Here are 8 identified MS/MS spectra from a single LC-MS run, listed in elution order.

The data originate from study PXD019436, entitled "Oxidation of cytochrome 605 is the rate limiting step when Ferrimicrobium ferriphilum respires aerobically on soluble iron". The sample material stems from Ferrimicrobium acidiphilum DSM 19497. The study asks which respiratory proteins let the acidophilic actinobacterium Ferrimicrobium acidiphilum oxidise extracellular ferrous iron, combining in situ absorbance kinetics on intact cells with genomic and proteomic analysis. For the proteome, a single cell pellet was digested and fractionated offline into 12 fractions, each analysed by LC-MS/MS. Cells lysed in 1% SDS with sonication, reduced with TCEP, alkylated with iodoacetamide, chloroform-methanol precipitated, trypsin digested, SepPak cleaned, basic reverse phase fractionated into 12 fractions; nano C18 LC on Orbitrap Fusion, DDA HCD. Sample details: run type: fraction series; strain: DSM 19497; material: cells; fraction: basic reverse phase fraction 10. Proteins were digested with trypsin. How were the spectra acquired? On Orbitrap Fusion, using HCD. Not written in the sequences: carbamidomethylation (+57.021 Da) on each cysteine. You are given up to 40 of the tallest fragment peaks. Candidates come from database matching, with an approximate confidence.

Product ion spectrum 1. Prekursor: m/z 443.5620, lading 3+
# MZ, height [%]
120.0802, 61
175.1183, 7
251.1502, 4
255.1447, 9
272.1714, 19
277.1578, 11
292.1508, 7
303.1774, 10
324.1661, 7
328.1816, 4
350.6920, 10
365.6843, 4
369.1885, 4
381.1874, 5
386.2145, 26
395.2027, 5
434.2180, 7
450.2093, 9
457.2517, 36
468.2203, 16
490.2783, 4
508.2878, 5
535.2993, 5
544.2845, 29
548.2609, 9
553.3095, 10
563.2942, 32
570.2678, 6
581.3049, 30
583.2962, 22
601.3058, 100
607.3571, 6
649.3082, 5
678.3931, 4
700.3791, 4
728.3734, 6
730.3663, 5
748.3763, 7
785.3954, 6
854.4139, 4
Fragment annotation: y(1) +R 175.1183 | y(2) +P 272.1714 | y(3) +N 386.2145 | y(4) +A 457.2517 | y(5) +S 544.2845 | y(6) +G 601.3058 | y(7) +F 748.3763 | b(3) +SVH 324.1661 | b(4) +G 381.1874 | b(5) +S 468.2203 | b(6) +L 581.3049 | b(7) +F 728.3734 | b(8) +G 785.3954 | y(2)-17 255.1447 | y(3)-17 369.1885 | y(6)-18 583.2962 | y(6)-18^2 292.1508 | y(7)-18 730.3663 | y(7)-18^2 365.6843 | b(5)-18 450.2093 | b(6)-18 563.2942 | b(9)-18 854.4139 | a(6) 553.3095 | a(7) 700.3791 | int. HGSL 395.2027 | immonium F 120.0802
Possible sequences:
- SVHGSLFGSANPR [0.99]
Likely also present: LHGVTVATNMAGR/3 at m/z 442.90, with b(2) 251.1502 | y(3) 303.1774 | y(4) 434.2180 | b(5) 508.2878 | y(5) 548.2609 | b(6) 607.3571 | y(6) 649.3082 | b(7) 678.3931

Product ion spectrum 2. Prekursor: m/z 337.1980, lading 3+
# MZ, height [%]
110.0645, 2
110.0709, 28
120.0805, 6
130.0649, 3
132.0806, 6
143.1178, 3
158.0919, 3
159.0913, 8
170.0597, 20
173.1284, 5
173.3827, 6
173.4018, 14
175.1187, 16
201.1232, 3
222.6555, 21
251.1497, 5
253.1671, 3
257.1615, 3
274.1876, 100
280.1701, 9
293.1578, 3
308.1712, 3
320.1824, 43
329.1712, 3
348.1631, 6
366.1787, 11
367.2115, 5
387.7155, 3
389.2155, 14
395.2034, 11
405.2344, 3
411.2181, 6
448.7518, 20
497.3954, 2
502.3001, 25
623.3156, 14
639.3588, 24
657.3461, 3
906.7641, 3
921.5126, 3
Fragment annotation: y(1) +R 175.1187 | y(2) +V 274.1876 | y(3) +D 389.2155 | y(4) +I 502.3001 | y(5) +H 639.3588 | y(5)^2 320.1824 | y(7)^2 +GL 405.2344 | y(8)^2 +S 448.7518 | b(2) +LS 201.1232 | y(1)-17 158.0919 | y(2)-17 257.1615 | a(2) 173.1284 | int. LH 251.1497 | int. GLH 308.1712 | int. HID 366.1787 | int. SGLH 395.2034 | immonium H 110.0709
Possible sequences:
- LSGLHIDVR [0.99]

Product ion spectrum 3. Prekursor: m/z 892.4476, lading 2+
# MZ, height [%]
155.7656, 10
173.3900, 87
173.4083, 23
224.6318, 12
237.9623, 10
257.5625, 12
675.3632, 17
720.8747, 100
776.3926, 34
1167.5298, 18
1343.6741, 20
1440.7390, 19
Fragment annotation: y(6) 675.3632 | y(7) +T 776.3926 | y(12) 1343.6741 | y(13) +P 1440.7390 | y(13)^2 720.8747
Possible sequences:
- SQQPPGHYLTPAQFGR [0.90]

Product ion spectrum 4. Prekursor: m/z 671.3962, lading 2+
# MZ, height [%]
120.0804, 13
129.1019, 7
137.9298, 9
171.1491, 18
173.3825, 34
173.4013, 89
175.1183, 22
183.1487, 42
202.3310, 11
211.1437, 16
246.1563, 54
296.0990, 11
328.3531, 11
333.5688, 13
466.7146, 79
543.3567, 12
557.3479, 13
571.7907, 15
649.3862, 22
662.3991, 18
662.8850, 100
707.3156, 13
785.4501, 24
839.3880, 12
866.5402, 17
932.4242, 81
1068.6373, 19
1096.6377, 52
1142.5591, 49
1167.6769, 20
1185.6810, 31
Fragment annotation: y(1) +R 175.1183 | y(2) +A 246.1563 | y(7) 785.4501 | y(11) 1185.6810 | b(5) 557.3479 | b(8) +PLV 866.5402 | b(10) +TE 1096.6377 | b(11) +A 1167.6769 | a(10) 1068.6373 | p-18^2 662.3991 | p-17^2 662.8850
Possible sequences:
- RSTLVPLVTEAR [0.90]

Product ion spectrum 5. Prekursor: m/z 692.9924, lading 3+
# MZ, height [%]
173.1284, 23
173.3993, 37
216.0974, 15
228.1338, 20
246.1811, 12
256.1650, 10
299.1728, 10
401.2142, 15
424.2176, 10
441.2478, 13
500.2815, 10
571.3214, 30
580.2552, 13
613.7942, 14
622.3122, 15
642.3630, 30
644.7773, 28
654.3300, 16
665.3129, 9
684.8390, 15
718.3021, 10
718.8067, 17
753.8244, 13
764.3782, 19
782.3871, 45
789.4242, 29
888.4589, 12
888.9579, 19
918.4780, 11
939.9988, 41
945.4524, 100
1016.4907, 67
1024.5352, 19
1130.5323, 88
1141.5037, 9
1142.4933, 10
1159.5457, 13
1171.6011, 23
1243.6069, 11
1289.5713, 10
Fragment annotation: y(3) +PER 401.2142 | y(4) +V 500.2815 | y(5) +A 571.3214 | y(6) +A 642.3630 | y(7) +F 789.4242 | y(8) +E 918.4780 | b(10)^2 580.2552 | b(11)^2 +E 644.7773 | b(12)^2 +F 718.3021 | b(13)^2 +A 753.8244 | b(10)-18 1141.5037 | b(12)^2+i 718.8067
Possible sequences:
- M[+15.9949]DFVHHGTFAEFAAVPER [0.90]

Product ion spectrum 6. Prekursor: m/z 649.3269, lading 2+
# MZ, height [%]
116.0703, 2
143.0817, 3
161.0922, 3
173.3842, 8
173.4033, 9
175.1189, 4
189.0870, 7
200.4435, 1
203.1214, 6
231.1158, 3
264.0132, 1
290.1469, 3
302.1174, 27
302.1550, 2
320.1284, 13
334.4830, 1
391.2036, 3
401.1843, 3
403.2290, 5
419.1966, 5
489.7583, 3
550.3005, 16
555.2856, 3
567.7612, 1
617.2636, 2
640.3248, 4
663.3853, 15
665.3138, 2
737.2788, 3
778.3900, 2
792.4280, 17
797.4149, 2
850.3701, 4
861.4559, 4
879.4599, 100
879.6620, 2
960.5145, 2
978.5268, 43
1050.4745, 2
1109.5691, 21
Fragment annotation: y(1) +R 175.1189 | y(2) +D 290.1469 | y(3) +L 403.2290 | y(4) +F 550.3005 | y(5) +I 663.3853 | y(6) +E 792.4280 | y(7) +S 879.4599 | y(8) +V 978.5268 | y(9) +M 1109.5691 | y(9)^2 555.2856 | b(2) +ST 189.0870 | b(3) +M 320.1284 | b(4) +V 419.1966 | y(7)-18 861.4559 | y(8)-18 960.5145 | b(3)-18 302.1174 | b(4)-18 401.1843 | b(6)-18 617.2636 | a(2) 161.0922 | a(4) 391.2036 | p-18^2 640.3248 | int. MV-28 203.1214 | int. MV 231.1158
Possible sequences:
- STMVSEIFLDR [0.99]

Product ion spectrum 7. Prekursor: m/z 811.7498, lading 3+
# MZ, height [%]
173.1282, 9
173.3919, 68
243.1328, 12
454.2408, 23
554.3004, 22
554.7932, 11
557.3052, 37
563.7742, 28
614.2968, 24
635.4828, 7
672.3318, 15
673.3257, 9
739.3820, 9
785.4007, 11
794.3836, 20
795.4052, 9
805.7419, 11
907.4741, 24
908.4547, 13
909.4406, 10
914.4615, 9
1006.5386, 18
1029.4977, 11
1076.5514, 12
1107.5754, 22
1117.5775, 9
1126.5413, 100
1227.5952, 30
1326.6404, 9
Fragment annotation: y(5) 557.3052 | y(6) +D 672.3318 | y(8) +EL 914.4615 | y(9) +D 1029.4977 | y(10) +P 1126.5413 | y(10)^2 563.7742 | y(11) +T 1227.5952 | y(11)^2 614.2968 | y(12) +V 1326.6404 | b(12) 1107.5754 | a(2) 173.1282 | p-18^3 805.7419 | int. EL 243.1328
Possible sequences:
- SLPGASPMGPVLVTPDELDPLGDR [0.90]

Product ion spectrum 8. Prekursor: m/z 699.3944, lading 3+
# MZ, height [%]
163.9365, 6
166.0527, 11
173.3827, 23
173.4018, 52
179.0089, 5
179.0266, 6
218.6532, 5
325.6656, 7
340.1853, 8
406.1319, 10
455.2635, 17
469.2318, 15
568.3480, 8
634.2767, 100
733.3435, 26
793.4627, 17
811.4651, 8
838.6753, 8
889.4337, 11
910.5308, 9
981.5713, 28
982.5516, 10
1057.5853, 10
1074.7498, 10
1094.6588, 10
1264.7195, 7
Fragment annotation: y(1) +M[+15.9949] 166.0527 | y(5) 634.2767 | y(6) +V 733.3435 | y(8) +GV 889.4337 | b(5) 455.2635 | b(6) +I 568.3480 | b(9) +ATA 811.4651 | b(11) +LG 981.5713 | b(12) +L 1094.6588 | y(3)-18 406.1319 | b(9)-18 793.4627 | int. PLE 340.1853 | int. PLEE 469.2318
Possible sequences:
- AAQLAIATALGLLGVVPLEEM[+15.9949] [0.90]